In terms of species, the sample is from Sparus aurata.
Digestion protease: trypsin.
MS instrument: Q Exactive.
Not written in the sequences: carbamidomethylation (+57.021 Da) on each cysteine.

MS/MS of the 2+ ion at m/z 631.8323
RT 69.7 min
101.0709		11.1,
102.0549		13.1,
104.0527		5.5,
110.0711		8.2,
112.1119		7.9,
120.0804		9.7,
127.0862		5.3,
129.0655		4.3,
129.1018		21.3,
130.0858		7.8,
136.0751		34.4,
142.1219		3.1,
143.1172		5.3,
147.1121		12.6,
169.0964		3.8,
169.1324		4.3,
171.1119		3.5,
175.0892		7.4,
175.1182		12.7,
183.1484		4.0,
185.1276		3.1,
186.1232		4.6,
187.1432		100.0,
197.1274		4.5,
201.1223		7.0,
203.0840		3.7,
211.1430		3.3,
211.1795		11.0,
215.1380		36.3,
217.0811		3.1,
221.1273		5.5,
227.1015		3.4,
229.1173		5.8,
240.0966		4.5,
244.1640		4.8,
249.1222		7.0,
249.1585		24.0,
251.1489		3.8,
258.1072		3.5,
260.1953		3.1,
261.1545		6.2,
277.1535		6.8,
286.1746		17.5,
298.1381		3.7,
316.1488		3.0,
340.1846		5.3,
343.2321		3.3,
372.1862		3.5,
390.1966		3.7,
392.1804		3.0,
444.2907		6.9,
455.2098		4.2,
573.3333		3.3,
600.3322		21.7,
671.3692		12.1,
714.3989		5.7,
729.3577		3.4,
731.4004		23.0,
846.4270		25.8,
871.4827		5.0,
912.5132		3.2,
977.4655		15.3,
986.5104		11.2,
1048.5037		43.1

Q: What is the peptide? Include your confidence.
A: IYDSLAPIENK, 0.99

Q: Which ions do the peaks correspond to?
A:
ion	m/z
imm E	102.0549
y1-H2O	129.1018
y1-NH3	130.0858
imm Y	136.0751
y1	147.1121
a2	249.1585
y2	261.1545
b2	277.1535
int DSL-H2O	298.1381
int DSL	316.1488
int PIE	340.1846
y3-H2O	372.1862
y3	390.1966
b3	392.1804
y5	600.3322
y6	671.3692
y8	871.4827
y9	986.5104

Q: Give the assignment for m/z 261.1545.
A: Identity of m/z 261.1545: y2 - the last 2 residues (NK), charge 1+.

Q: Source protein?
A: ST14 transmembrane serine protease matriptase b (LOC115584951, A0A671U7J8), residues 275 to 285.

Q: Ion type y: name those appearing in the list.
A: y1, y2, y3, y5, y6, y8 and y9.